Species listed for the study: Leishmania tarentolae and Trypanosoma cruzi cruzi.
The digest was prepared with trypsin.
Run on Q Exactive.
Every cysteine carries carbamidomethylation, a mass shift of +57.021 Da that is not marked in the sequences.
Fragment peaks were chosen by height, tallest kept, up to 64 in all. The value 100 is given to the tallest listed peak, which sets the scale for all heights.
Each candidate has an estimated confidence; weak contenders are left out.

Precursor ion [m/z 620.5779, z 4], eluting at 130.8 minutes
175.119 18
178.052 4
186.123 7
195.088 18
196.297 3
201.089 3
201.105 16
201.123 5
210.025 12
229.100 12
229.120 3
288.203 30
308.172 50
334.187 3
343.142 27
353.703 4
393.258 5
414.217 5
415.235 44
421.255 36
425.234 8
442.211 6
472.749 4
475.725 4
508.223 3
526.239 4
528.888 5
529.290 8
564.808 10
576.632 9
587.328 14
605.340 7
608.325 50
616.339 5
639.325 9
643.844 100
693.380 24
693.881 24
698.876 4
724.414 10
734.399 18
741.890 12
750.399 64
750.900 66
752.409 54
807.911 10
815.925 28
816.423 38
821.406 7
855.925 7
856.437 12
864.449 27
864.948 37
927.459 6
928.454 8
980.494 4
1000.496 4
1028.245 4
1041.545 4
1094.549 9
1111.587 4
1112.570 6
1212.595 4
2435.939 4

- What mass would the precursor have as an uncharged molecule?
  With 1.00728 as the proton mass, (m/z − 1.00728) × 4 = 2478.282 Da.

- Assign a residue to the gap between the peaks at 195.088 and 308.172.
  They sit 113.084 apart, and that matches leucine or isoleucine (L/I) (residue mass 113.084).

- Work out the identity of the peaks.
  175.119 is y1 +R; 288.203 is y2 +L; 616.339 is y5 +AQE; 415.235 is y7^2 +GR; 472.749 is y8^2 +D; 529.290 is y9^2 +I; 564.808 is y10^2 +A; 608.325 is y11^2 +S; 643.844 is y12^2 +A; 693.380 is y13^2 +V; 750.399 is y14^2 +N; 815.925 is y15^2 +M; 864.449 is y16^2 +P; 576.632 is y16^3; 195.088 is b2 +GH; 308.172 is b3 +L; 421.255 is b4 +L; 605.340 is b6 +PS; 752.409 is b7 +F; 425.234 is b8^2 +P; 980.494 is b9 +M; 1094.549 is b10 +N; 927.459 is y8-NH3; 1111.587 is y10-NH3; 741.890 is y14-NH3^2; 855.925 is y16-NH3^2; 587.328 is b6-H2O; 734.399 is b7-H2O; 393.258 is a4; 724.414 is a7; 201.105 is internal-PM-CO; 201.123 is internal-ID-CO; 229.100 is internal-PM; 229.120 is internal-ID; 343.142 is internal-PMN; 442.211 is internal-PMNV; 693.881 is y13^2+i; 750.900 is y14^2+i; 816.423 is y15^2+i; 864.948 is y16^2+i

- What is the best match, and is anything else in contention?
  GHLLPSFPMNVASAIDGRAQELR, 99%

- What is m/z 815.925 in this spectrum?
  At m/z 815.925 the ion is y15^2, which denotes the last 15 residues (MNVASAIDGRAQELR), charge 2+.

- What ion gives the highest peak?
  Peak at m/z 643.844, assigned y12^2: the last 12 residues (ASAIDGRAQELR), charge 2+.

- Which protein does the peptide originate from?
  Mitochondrial SSU ribosomal protein (ECC02_002768, A0A7J6YC73, Trypanosoma cruzi), residues 440 to 462; the same sequence is also encoded elsewhere (other genes: 2).